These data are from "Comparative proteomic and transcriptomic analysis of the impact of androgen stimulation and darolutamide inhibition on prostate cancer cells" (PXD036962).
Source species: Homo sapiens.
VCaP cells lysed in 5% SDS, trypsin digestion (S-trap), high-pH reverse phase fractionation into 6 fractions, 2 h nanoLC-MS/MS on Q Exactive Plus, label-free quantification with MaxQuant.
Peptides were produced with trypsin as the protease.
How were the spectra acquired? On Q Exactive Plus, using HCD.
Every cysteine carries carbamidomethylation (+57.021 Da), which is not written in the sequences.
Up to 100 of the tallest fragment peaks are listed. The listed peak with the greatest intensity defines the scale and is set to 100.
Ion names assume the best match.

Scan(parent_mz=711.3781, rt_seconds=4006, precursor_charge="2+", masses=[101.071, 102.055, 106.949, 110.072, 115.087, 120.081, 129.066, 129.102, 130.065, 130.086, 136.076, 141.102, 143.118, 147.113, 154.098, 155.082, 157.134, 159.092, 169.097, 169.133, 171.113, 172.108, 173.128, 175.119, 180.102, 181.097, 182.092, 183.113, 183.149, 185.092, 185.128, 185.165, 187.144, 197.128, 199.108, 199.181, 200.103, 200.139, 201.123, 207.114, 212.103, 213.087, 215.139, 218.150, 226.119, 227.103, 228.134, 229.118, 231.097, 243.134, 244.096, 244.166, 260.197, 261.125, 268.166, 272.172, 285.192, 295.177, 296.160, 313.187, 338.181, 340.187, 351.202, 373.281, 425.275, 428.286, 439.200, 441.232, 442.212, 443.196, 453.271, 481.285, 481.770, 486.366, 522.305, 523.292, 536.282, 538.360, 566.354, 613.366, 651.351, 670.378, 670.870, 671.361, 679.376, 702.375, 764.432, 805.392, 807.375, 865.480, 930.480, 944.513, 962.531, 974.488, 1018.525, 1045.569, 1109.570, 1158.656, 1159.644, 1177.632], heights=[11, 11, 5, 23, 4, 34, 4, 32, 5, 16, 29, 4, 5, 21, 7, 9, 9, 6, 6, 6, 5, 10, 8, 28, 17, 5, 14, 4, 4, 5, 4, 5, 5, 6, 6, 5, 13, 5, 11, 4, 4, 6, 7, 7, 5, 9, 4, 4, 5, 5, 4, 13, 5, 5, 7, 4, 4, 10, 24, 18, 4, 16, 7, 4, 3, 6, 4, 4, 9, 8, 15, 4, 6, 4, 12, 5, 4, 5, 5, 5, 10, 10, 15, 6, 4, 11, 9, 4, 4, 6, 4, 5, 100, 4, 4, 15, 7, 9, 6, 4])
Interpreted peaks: y1 +R at 175.119 | y2 +Y at 338.181 | y4 +AL at 522.305 | y5 +E at 651.351 | y6 +L at 764.432 | y7 +T at 865.480 | y8 +P at 962.531 | y8^2 at 481.770 | y9 +M[Oxidation] at 1109.570 | b2 +QA at 200.103 | b3 +L at 313.187 | y8-H2O at 944.513 | y9-CH4SO at 1045.569 | y10-CH4SO at 1158.656 | b2-H2O at 182.092 | b3-H2O at 295.177 | b3-NH3 at 296.160 | b4-H2O at 442.212 | b4-NH3 at 443.196 | a1 at 101.071 | a2 at 172.108 | a3 at 285.192 | prec-CH4SO^2 at 679.376 | prec-H2O^2 at 702.375 | int PTLE at 441.232 | immonium E at 102.055 | immonium Y at 136.076
Top hit: QALM[Oxidation]PTLEALYR
Assignment confidence: 0.99
Chemical formula: C63H104N16O19S
Calculated mass: 1420.7384 Da
Bond coverage: 9 of 11
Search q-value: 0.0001
Neutral mass: 1420.742 Da